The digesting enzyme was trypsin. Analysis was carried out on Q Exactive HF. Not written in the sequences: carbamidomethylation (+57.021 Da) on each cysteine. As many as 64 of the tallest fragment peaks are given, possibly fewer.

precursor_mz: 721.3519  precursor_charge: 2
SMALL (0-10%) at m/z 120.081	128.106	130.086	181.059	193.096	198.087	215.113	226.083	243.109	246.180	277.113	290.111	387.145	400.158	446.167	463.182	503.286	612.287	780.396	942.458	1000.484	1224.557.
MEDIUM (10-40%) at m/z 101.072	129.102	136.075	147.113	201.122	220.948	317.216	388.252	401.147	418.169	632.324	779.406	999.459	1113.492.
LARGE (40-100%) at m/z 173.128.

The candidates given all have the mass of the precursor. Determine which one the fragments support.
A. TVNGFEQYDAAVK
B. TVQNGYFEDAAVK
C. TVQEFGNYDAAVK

B: TVQNGYFEDAAVK. b and y ions that find a matching peak: 6 for A, 10 for B and 7 for C.

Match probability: 99%
Assigned peaks: 147.11 -> y(1); 246.18 -> y(2); 317.22 -> y(3); 388.25 -> y(4); 503.29 -> y(5); 632.32 -> y(6); 779.41 -> y(7); 942.46 -> y(8); 999.46 -> y(9); 201.12 -> b(2); 129.10 -> y(1)-H2O; 130.09 -> y(1)-NH3; 1224.56 -> y(11)-NH3; 612.29 -> y(11)-H2O 2+; 173.13 -> a(2); 215.11 -> internal QN-CO; 243.11 -> internal QN; 463.18 -> internal FEDA; 101.07 -> imm(Q); 120.08 -> imm(F); 136.08 -> imm(Y)